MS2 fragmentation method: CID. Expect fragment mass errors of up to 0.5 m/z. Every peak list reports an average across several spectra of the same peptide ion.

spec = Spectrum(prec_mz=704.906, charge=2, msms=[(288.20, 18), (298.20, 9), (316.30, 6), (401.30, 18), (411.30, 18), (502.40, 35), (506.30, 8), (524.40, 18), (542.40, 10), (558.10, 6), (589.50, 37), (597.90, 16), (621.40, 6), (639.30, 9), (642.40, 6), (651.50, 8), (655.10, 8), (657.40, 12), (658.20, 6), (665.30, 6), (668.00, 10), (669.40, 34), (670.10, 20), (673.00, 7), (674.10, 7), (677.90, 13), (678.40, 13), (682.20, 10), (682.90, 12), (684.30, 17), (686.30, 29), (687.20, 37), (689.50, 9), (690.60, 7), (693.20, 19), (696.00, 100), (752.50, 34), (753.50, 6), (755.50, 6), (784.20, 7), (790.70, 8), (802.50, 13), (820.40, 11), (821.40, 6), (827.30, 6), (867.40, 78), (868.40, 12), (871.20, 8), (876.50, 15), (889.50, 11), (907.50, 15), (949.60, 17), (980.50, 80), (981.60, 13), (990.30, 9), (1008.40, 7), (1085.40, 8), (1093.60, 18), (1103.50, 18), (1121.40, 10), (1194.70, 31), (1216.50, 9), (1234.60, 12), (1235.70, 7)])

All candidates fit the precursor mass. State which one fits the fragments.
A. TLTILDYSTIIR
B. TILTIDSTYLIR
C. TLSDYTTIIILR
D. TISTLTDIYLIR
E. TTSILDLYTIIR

Option: A; peptide: TLTILDYSTIIR. Counting the matched b and y ions gives 18 for A, 13 for B, 7 for C, 8 for D and 8 for E.

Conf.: confident
Annotated peaks: 288.20 is y2+ or a3+, 298.20 is b3-H2O+, 316.30 is b3+, 401.30 is y3+, 411.30 is b4-H2O+, 502.40 is y4+, 524.40 is b5-H2O+, 542.40 is b5+, 589.50 is y5+, 597.90 is y10++, 639.30 is b6-H2O+, 657.40 is b6+, 696.00 is precursor-H2O++, 752.50 is y6+, 753.50 is y6+ isotope, 802.50 is b7-H2O+, 820.40 is b7+, 821.40 is b7+ isotope, 867.40 is y7+, 868.40 is y7+ isotope, 889.50 is b8-H2O+, 907.50 is b8+, 980.50 is y8+, 981.60 is y8+ isotope, 1008.40 is b9+, 1093.60 is y9+, 1194.70 is y10+, 1234.60 is b11+, 1235.70 is b11+ isotope